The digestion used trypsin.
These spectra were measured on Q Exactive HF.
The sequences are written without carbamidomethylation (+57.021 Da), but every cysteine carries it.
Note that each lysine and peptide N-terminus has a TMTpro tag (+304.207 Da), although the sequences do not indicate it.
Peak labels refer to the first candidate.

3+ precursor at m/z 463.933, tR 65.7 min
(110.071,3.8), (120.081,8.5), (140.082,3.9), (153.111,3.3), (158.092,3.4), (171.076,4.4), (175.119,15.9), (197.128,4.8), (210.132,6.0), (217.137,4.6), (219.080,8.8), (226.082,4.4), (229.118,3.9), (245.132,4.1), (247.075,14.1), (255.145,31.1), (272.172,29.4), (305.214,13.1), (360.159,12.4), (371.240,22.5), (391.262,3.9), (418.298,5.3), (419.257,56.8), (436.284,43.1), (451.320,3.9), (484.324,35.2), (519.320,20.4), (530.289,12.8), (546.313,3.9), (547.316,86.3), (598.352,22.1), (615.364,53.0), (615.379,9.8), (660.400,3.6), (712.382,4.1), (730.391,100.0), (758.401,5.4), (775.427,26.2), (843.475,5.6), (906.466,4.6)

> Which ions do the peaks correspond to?
- y1-NH3, 158.092
- y1, 175.119
- internal VP, 197.128
- internal ML-CO, 217.137
- internal DM-CO, 219.080
- internal ID, 229.118
- internal ML, 245.132
- internal DM, 247.075
- y2-NH3, 255.145
- y2, 272.172
- intact tag, 305.214
- internal IDM, 360.159
- y3, 371.240
- a1, 391.262
- b1, 419.257
- y4, 484.324
- a2, 519.320
- b2-NH3, 530.289
- b2, 547.316
- y5, 615.364
- b3, 660.400
- y6-H2O, 712.382
- y6, 730.391
- b4-NH3, 758.401
- b4, 775.427
- y7, 843.475
- b5, 906.466

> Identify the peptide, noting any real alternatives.
NQIDMLVPR [99%]

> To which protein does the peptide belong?
Mitofusin-2 (Mfn2, Q8R500), residues 511 to 519.